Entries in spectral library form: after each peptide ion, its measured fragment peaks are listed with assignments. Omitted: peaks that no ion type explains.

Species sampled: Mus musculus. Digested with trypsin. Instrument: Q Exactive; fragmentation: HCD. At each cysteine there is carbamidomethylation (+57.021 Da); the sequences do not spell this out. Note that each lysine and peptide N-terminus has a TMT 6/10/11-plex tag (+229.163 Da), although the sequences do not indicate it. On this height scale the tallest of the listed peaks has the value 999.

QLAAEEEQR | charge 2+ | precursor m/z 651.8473
	x:102.056, h:228, assignment:imm. E
	x:112.088, h:102, assignment:imm. R-NH3
	x:158.093, h:207, assignment:y1-NH3
	x:175.119, h:610, assignment:y1
	x:230.171, h:840, assignment:tag ion
	x:286.151, h:140, assignment:y2-NH3
	x:303.178, h:999, assignment:y2
	x:330.234, h:353, assignment:a1
	x:358.229, h:855, assignment:b1
	x:432.220, h:244, assignment:y3
	x:471.314, h:387, assignment:b2
	x:542.351, h:522, assignment:b3
	x:561.263, h:187, assignment:y4
	x:613.388, h:413, assignment:b4
	x:742.431, h:381, assignment:b5
	x:761.344, h:118, assignment:y6
	x:832.380, h:212, assignment:y7
	x:871.472, h:306, assignment:b6
	x:945.465, h:229, assignment:y8
	x:1000.515, h:193, assignment:b7
Confidence: secure, 99%